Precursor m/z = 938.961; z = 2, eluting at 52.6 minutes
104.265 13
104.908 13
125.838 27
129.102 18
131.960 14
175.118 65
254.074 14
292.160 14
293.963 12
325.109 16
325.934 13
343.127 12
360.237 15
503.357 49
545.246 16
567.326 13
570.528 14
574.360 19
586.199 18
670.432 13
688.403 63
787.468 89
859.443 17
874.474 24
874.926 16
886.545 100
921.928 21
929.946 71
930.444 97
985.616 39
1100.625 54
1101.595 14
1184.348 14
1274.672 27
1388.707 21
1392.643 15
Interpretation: QSSGENC(+71.04)DVVVNTLGKR
Assignment confidence: high, 90%
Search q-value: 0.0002
Protein: Polymeric immunoglobulin receptor (PIGR, P01833)
Position in protein: 273-289
Residues the ladder does not order: S2-E5, T13-L14, G15-K16
Fragment ions:
104.265 13 none
104.908 13 none
125.838 27 none
129.102 18 none
131.960 14 none
175.118 65 y1
254.074 14 none
292.160 14 none
293.963 12 none
325.109 16 none
325.934 13 none
343.127 12 b4-NH3
360.237 15 y3
503.357 49 none
545.246 16 none
567.326 13 none
570.528 14 none
574.360 19 y5
586.199 18 b6-NH3
670.432 13 none
688.403 63 y6
787.468 89 y7
859.443 17 none
874.474 24 none
874.926 16 y16++
886.545 100 y8
921.928 21 none
929.946 71 precursor-H2O++
930.444 97 precursor-NH3++
985.616 39 y9
1100.625 54 y10
1101.595 14 none
1184.348 14 none
1274.672 27 y11
1388.707 21 y12
1392.643 15 none

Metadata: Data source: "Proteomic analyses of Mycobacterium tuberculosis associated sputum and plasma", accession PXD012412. Organisms in this study: Mycobacterium tuberculosis and Homo sapiens. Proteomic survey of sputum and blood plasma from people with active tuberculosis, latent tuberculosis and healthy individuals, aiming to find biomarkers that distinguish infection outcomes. The sample: extract: FASP tryptic digest. The digest was prepared with trypsin. The measurements used Q Exactive as the mass spectrometer and HCD for fragmentation.